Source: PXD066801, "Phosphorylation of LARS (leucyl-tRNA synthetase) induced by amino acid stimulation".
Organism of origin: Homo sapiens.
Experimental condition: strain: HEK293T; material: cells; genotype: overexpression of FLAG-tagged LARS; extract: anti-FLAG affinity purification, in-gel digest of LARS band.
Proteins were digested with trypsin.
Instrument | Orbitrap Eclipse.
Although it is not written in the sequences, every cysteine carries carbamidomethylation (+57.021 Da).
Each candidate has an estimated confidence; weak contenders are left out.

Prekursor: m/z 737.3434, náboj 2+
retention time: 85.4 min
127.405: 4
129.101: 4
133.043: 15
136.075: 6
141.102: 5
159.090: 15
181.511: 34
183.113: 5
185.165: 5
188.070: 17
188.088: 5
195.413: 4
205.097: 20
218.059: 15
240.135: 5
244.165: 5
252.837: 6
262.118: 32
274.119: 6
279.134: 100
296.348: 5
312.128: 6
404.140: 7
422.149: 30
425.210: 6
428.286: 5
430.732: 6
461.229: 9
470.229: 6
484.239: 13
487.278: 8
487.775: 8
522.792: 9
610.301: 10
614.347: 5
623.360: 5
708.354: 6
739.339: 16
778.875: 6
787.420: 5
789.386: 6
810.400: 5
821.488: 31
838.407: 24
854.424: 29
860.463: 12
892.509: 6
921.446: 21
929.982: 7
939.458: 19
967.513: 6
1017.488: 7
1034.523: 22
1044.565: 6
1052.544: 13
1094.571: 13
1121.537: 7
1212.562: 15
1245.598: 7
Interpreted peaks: [(262.118, "y2"), (422.149, "y3"), (838.407, "b8"), (1034.523, "b10-H2O"), (921.446, "b9-H2O"), (205.097, "y1"), (939.458, "b9"), (739.339, "b7"), (1212.562, "b11"), (159.090, "Imm-W"), (133.043, "Imm-C(cam)"), (1052.544, "b10"), (610.301, "b6"), (461.229, "b9-H2O²⁺"), (404.140, "y3-H2O"), (470.229, "b9²⁺"), (425.210, "b4"), (312.128, "b3")]
Assignment: SSHLGQEVTLCGW 99%
Chemical formula: C63H96N18O21S
Theoretical neutral mass: 1472.6718 Da
Precursor error: +0.3 ppm
Bond coverage: 9 of 12
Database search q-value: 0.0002
Organism: Homo sapiens
Cleavage: one end was not made by the enzyme